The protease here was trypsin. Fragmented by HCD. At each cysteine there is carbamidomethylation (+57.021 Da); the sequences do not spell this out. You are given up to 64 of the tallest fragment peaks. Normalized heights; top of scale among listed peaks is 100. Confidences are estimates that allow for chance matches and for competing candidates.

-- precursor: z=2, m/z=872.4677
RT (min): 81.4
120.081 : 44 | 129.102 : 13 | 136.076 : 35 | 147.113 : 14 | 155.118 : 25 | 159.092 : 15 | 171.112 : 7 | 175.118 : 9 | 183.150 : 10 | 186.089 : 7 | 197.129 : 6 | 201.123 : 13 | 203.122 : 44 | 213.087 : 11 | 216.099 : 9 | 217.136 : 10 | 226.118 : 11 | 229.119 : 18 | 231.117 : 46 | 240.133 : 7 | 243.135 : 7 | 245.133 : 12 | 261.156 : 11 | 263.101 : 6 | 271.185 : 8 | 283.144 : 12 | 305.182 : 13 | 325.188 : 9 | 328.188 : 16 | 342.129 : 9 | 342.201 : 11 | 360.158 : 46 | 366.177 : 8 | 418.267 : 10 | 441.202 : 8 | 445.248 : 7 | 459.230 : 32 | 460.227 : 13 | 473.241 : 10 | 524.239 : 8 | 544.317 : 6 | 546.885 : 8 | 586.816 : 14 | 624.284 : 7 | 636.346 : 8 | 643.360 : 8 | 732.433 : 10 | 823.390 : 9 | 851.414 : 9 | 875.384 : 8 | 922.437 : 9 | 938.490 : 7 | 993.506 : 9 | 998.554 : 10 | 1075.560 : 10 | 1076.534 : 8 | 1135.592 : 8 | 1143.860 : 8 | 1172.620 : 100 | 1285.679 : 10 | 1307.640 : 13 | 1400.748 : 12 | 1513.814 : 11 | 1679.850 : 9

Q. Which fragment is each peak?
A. [(147.113, "y1"), (305.182, "y3"), (418.267, "y4"), (732.433, "y7"), (1075.560, "y10"), (1172.620, "y11"), (586.816, "y11(2+)"), (1285.679, "y12"), (643.360, "y12(2+)"), (1400.748, "y13"), (1513.814, "y14"), (231.117, "b2"), (459.230, "b4"), (129.102, "y1-H2O"), (201.123, "y2-NH3"), (203.122, "a2"), (342.129, "int(PDE)"), (342.201, "int(LDL)"), (360.158, "int(MLD)"), (441.202, "int(DLPD)"), (473.241, "int(MLDL)")]

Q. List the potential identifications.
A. VMLDLPDEVNSLLSAK
Confidence: near certain, 99%